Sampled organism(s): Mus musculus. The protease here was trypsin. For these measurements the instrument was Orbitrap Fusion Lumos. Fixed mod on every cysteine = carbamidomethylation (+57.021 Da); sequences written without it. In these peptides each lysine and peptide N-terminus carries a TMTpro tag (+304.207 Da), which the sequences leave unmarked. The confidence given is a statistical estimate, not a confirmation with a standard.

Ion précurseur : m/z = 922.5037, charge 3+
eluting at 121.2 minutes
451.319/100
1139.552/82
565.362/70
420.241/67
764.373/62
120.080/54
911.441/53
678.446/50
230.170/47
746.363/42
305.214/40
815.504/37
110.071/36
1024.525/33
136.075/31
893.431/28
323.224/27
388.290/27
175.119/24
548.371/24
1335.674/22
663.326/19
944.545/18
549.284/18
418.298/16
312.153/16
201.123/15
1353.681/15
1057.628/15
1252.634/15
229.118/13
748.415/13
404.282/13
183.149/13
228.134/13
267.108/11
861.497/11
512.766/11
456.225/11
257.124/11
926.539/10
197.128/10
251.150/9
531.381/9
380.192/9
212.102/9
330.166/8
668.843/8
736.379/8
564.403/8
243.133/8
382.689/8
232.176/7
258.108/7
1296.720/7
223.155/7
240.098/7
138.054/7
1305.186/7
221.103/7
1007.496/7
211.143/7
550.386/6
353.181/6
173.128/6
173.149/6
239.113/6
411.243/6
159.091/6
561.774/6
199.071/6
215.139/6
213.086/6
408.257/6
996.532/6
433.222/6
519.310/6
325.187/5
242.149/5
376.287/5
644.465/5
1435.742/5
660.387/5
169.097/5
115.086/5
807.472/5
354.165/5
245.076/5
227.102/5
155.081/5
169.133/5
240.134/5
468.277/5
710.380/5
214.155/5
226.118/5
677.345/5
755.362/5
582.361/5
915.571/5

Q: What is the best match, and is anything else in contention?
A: N(deam)ENTFLDLTVQQIEHLNK - 99%

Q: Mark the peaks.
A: imm(H) 110.071; imm(F) 120.080; internal-TV-CO 173.128; internal-LT-H2O 197.128; internal-TV 201.123; internal-QI-CO 214.155; internal-LT 215.139; internal-HL-CO 223.155; internal-VQ 228.134; internal-LD 229.118; internal-EH-CO 239.113; internal-QI 242.149; internal-IE 243.133; internal-HL 251.150; internal-QQ 257.124; internal-EH 267.108; tag ion 305.214; internal-DLT-H2O 312.153; internal-DLT 330.166; internal-IEH 380.192; y(4)(2+) 408.257; b(1) 420.241; y(1) 451.319; b(2) 549.284; y(2) 565.362; b(3) 663.326; y(3) 678.446; a(4) 736.379; b(4)-H2O 746.363; b(4) 764.373; y(4) 815.504; b(5)-H2O 893.431; b(5) 911.441; y(5)-H2O 926.539; y(5) 944.545; a(6) 996.532; b(6)-NH3 1007.496; b(6) 1024.525; y(6) 1057.628; b(7) 1139.552; b(8) 1252.634; y(8)-NH3 1296.720; b(9)-H2O 1335.674; b(9) 1353.681

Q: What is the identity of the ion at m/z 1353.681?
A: The identity of the m/z 1353.681 peak is b(9): the first 9 residues (NENTFLDLT), charge 1+.

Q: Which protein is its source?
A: UTP--glucose-1-phosphate uridylyltransferase (Ugp2, Q91ZJ5), residues 134 to 151.